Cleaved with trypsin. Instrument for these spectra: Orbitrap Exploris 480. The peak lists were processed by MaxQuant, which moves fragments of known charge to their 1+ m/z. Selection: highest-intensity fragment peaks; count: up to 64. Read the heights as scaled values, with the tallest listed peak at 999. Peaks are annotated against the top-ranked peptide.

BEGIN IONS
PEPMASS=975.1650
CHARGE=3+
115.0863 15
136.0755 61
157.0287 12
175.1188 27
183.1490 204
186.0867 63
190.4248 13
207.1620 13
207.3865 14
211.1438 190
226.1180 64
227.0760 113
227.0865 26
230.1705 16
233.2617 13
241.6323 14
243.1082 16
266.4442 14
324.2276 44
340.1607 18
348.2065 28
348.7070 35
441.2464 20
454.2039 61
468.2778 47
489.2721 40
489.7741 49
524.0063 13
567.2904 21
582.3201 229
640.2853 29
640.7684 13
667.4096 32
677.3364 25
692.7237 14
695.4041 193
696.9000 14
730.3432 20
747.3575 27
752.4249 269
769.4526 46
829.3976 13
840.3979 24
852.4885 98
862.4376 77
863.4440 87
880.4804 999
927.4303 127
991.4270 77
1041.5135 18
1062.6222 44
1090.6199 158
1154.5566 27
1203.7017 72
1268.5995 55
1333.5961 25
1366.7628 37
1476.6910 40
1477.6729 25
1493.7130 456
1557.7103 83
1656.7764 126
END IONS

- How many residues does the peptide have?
  22 amino acid residues.

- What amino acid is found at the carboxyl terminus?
  Arginine [R].

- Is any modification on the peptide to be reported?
  Yes. On the peptide: a TMTpro tag on the N-terminus and oxidation on M21.

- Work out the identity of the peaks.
  * 175.1188 = y1
* 640.2853 = y5
* 991.4270 = y8
* 1557.7103 = y13
* 468.2778 = b1
* 582.3201 = b2
* 695.4041 = b3
* 752.4249 = b4
* 880.4804 = b5
* 1090.6199 = b7
* 1203.7017 = b8
* 1366.7628 = b9
* 677.3364 = y6-CH4SO
* 840.3979 = y7-CH4SO
* 927.4303 = y8-CH4SO
* 1154.5566 = y10-CH4SO
* 1268.5995 = y11-CH4SO
* 1493.7130 = y13-CH4SO
* 1656.7764 = y14-CH4SO
* 667.4096 = a3
* 852.4885 = a5
* 1062.6222 = a7
* 183.1490 = internal PL-CO
* 186.0867 = internal GQ
* 211.1438 = internal PL
* 226.1180 = internal QP
* 243.1082 = internal QN
* 324.2276 = internal PLI
* 340.1607 = internal PQN
* 454.2039 = internal PQNN
* 567.2904 = internal PQNNL
* 136.0755 = Y immonium

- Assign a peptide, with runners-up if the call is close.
  (tmtpro)-YNIGQPLIYPQNNLSYTGNFM(ox)R
Estimated probability: 99%
Alternative assignments: nothing close

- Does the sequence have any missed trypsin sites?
  No site was missed.

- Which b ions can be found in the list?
  b1, b2, b3, b4, b5, b7, b8 and b9.

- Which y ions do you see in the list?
  y1, y5, y8 and y13.